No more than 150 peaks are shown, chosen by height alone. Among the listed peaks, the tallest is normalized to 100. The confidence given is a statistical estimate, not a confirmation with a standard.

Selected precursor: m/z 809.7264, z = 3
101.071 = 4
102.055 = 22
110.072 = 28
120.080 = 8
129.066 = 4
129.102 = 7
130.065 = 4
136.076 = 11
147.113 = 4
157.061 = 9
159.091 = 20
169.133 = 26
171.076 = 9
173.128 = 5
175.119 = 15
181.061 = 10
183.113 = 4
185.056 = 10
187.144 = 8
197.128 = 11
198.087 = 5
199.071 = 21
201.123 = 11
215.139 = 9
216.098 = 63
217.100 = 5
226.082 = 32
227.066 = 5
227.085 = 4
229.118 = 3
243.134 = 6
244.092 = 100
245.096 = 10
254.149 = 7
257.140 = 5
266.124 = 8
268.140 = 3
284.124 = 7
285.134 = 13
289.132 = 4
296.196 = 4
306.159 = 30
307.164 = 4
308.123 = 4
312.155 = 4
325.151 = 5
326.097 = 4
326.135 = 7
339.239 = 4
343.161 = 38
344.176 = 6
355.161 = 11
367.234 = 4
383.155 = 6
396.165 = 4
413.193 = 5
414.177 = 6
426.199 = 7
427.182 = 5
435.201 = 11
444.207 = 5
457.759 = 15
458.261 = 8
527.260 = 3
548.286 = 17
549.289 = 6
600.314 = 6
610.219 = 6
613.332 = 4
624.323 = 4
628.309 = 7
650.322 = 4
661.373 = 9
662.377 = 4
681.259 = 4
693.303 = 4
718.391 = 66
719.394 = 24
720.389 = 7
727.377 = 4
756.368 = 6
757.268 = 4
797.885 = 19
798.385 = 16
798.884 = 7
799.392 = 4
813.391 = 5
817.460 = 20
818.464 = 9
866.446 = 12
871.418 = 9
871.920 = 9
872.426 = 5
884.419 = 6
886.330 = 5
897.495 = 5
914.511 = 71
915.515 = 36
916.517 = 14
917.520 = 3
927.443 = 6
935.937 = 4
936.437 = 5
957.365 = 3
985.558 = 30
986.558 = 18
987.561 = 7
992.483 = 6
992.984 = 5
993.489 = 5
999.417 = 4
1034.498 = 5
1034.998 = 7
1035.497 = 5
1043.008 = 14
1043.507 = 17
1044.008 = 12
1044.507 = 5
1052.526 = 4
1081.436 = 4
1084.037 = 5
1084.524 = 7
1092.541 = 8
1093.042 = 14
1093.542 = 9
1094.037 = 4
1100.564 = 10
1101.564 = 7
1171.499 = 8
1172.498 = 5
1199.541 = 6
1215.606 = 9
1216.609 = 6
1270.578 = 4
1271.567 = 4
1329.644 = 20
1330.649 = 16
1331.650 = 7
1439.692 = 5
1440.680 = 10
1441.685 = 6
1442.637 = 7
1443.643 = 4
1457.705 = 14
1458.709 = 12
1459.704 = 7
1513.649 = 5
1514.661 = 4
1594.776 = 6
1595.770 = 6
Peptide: NEVTLEFHQNDDAPVGLLEMR
Confidence: firm
PTMs: none
Molecular formula: C104H163N29O36S
Monoisotopic mass: 2426.1536 Da
Error: +1.5 ppm
Backbone bonds with an ion: 18 of 20
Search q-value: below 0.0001
Source protein: FACT complex subunit Ssrp1 (Ssrp, Q05344)
Stretches of unproven order: N1-E2
Fragment assignments:
- 101.071: imm. Q
- 102.055: imm. E
- 110.072: imm. H
- 120.080: imm. F
- 169.133: int(PV-CO)
- 173.128: int(VT-CO)
- 175.119: y1
- 183.113: int(VT-H2O)
- 187.144: int(TL-CO)
- 197.128: int(PV)
- 201.123: int(VT)
- 215.139: int(TL)
- 216.098: a2
- 217.100: a2 13C
- 226.082: b2-H2O
- 227.066: b2-NH3
- 227.085: b2-H2O 13C
- 229.118: int(EV)
- 243.134: int(LE)
- 244.092: b2
- 245.096: b2 13C
- 254.149: int(PVG)
- 257.140: int(FH-CO)
- 266.124: int(HQ)
- 284.124: int(DAP)
- 285.134: int(FH)
- 289.132: y2-NH3
- 306.159: y2
- 307.164: y2 13C
- 325.151: b3-H2O
- 326.135: b3-NH3
- 343.161: b3
- 367.234: int(PVGL)
- 396.165: int(EFH-H2O)
- 413.193: int(FHQ)
- 414.177: int(EFH)
- 426.199: b4-H2O
- 427.182: b4-NH3
- 435.201: y3
- 444.207: b4
- 457.759: y8++
- 458.261: y8++ 13C
- 527.260: int(LEFH)
- 548.286: y4
- 549.289: y4 13C
- 661.373: y5
- 662.377: y5 13C
- 718.391: y6
- 719.394: y6 13C
- 797.885: y14++
- 798.385: y14++ 13C
- 798.884: y14++ 13C2
- 799.392: y14++ 13C3
- 817.460: y7
- 818.464: y7 13C
- 871.418: y15++
- 871.920: y15++ 13C
- 872.426: y15++ 13C2
- 914.511: y8
- 915.515: y8 13C
- 916.517: y8 13C2
- 917.520: y8 13C3
- 935.937: y16++
- 936.437: y16++ 13C
- 985.558: y9
- 986.558: y9 13C
- 987.561: y9 13C2
- 992.483: y17++
- 992.984: y17++ 13C
- 993.489: y17++ 13C2
- 1034.498: y18-NH3++
- 1034.998: y18-NH3++ 13C
- 1035.497: y18-NH3++ 13C2
- 1043.008: y18++
- 1043.507: y18++ 13C
- 1044.008: y18++ 13C2
- 1044.507: y18++ 13C3
- 1084.037: y19-NH3++
- 1092.541: y19++
- 1093.042: y19++ 13C
- 1093.542: y19++ 13C2
- 1094.037: y19++ 13C3
- 1215.606: y11
- 1216.609: y11 13C
- 1329.644: y12
- 1330.649: y12 13C
- 1331.650: y12 13C2
- 1439.692: y13-H2O
- 1440.680: y13-NH3
- 1441.685: y13-NH3 13C
- 1457.705: y13
- 1458.709: y13 13C
- 1459.704: y13 13C2
- 1513.649: b13
- 1514.661: b13 13C
- 1594.776: y14
- 1595.770: y14 13C

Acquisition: Organism(s): Drosophila melanogaster. Enzyme used for proteolysis: trypsin. Instrument = Q Exactive; fragmentation = HCD.